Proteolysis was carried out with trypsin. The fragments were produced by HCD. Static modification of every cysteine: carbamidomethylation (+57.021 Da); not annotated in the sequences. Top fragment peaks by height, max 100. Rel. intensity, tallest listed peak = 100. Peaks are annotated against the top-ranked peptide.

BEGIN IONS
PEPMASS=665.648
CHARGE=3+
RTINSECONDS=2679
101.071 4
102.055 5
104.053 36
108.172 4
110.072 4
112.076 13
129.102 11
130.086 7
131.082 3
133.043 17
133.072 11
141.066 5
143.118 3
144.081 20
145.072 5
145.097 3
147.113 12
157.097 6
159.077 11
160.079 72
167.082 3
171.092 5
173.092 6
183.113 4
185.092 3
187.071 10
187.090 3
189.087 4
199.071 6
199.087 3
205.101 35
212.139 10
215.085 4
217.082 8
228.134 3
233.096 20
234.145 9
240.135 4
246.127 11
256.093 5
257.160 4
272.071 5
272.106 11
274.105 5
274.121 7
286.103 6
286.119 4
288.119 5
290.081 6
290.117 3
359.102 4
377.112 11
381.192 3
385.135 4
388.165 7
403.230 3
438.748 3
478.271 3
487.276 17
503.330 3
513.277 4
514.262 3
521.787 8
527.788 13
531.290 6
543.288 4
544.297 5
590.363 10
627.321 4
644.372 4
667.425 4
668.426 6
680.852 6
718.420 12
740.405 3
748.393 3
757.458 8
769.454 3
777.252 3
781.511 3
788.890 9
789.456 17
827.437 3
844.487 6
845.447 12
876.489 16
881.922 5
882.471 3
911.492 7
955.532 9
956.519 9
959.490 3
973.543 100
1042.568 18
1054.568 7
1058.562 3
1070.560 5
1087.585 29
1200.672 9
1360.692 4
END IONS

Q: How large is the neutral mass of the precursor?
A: Taking the proton mass 1.00728 off the m/z and then multiplying by 3 gives 1993.922 Da.

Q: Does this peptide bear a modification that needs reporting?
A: Modifications to report: none.

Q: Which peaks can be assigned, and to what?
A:
Q immonium: 101.071
E immonium: 102.055
M immonium: 104.053
y1-H2O: 129.102
y1-NH3: 130.086
int TG-CO: 131.082
C(cam) immonium: 133.043
int TG-H2O: 141.066
y1: 147.113
int PS-CO: 157.097
int TG: 159.077
int PS-H2O: 167.082
int PS: 185.092
int GE: 187.071
int ES-CO: 189.087
int ES-H2O: 199.071
a2: 205.101
b2-H2O: 215.085
int ES: 217.082
int LN: 228.134
b2: 233.096
y2: 234.145
int CL-CO: 246.127
int GES-H2O: 256.093
int EC-H2O: 272.071
b3-H2O: 272.106
int GES: 274.105
int CL: 274.121
int TGE: 288.119
int EC: 290.081
b3: 290.117
int SEC-H2O: 359.102
int SEC: 377.112
int CLN: 388.165
y8²⁺: 438.748
y9-H2O²⁺: 478.271
y9²⁺: 487.276
y4: 503.330
y10²⁺: 544.297
y5: 590.363
int PSAQSR: 627.321
y12²⁺: 680.852
y6: 718.420
b7-H2O: 777.252
y14²⁺: 788.890
y7: 789.456
y8: 876.489
y16²⁺: 881.922
y9-H2O: 955.532
y9-NH3: 956.519
y9: 973.543
y10-NH3: 1070.560
y10: 1087.585
y11: 1200.672
y12: 1360.692

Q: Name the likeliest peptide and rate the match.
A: MTGESECLNPSAQSRISK (prob. 99%)

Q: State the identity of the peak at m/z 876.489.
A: What appears at m/z 876.489 is y8, namely the last 8 residues (SAQSRISK), charge 1+.

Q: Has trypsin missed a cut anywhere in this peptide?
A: 1, on the C-terminal side of R15.